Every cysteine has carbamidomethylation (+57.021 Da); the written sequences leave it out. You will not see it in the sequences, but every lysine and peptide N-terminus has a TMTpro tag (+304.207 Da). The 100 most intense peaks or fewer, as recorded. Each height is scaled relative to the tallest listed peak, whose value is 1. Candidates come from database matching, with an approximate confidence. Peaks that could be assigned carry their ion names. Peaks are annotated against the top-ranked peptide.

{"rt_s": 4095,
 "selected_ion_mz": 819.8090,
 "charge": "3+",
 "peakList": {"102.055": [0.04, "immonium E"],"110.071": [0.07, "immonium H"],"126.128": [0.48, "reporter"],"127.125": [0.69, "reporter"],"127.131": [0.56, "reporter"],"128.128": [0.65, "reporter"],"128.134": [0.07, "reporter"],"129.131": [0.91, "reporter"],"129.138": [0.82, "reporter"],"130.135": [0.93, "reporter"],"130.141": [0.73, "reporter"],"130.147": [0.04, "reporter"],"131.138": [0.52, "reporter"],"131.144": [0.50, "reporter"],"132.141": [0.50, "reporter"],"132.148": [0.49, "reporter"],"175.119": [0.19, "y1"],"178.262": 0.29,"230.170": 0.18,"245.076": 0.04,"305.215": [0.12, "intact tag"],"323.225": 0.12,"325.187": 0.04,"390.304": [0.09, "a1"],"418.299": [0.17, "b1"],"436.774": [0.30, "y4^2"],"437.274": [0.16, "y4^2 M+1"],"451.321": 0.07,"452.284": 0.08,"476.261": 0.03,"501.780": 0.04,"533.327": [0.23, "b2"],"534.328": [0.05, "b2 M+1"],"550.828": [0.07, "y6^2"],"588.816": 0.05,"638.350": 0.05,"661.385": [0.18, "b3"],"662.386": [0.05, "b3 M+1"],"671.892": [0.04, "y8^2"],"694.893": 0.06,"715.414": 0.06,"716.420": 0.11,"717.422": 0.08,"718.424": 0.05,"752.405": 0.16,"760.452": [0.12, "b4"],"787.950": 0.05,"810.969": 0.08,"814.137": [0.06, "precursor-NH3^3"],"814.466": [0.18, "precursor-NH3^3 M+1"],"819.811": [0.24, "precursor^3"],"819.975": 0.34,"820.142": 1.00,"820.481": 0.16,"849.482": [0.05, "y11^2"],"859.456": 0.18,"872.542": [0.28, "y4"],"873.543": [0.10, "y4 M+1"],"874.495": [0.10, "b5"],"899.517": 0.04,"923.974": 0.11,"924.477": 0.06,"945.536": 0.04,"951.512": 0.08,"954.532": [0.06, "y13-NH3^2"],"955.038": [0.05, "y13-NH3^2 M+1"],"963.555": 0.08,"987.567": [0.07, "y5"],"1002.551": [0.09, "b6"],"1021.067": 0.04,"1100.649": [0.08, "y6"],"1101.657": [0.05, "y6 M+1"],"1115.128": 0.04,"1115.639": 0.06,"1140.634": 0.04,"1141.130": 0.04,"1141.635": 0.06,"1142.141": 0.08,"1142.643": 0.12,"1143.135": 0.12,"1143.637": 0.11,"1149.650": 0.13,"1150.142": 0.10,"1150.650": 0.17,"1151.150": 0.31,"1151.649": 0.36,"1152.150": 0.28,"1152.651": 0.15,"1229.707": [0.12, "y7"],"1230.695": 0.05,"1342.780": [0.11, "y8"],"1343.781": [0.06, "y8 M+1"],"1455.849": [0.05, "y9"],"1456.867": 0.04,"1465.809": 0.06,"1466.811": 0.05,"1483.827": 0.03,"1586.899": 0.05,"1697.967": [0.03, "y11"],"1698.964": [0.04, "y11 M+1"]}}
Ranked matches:
1) IDQVNQLLELDHQKR (secure)
Monoisotopic mass: 2456.3997 Da
Share of listed intensity explained: 65%
Bonds covered: 12 of 14
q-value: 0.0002
From protein: COP9 signalosome complex subunit 2 (Cops2, P61202)
Protein positions: 402-416
Organism: Mus musculus
Precursor neutral mass: 2456.405 Da
Order taken from the database: H12-K14

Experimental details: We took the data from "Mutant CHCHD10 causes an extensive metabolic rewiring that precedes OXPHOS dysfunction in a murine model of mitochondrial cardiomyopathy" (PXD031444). The sample derives from Mus musculus. Conditions of this sample: material: heart. Enzyme: trypsin. Mass spectrometer: Orbitrap Fusion Lumos. Fragmentation method: HCD.